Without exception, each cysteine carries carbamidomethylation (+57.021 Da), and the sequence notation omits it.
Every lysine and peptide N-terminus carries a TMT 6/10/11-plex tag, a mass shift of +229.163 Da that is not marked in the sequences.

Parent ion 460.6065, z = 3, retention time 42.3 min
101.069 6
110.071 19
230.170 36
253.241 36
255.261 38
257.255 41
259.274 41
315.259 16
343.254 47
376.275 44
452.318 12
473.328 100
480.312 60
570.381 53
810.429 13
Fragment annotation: 376.275 y1, 473.328 y2, 570.381 y3, 343.254 b1, 480.312 b2, 810.429 b5, 315.259 a1, 452.318 a2, 101.069 imm(Q), 110.071 imm(H), 230.170 whole tag
Putative peptide: LHQSDPPK
Confidence: 0.99
Mods: only the fixed ones
Molecular formula: C56[13C]8H104N14[15N]2O17
Bonds covered: 5 of 7
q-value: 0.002
Protein match: Erythrocyte membrane protein band 4.1 (MGAL_10B088101, A0A8B6FT17)
Location: 475-482
Taxon: Mytilus galloprovincialis
Observed mass: 1378.798 Da

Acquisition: The sample is from Mytilus galloprovincialis. Experimental condition: run type: fraction series; material: gills; mixed conditions: control, solvent control (acetone) and TDCPP 10 µg/L at 7 and 28 days; extract: high pH reversed-phase peptide fraction; fraction: fraction 7. Digested with trypsin. Measured on LTQ Orbitrap Elite.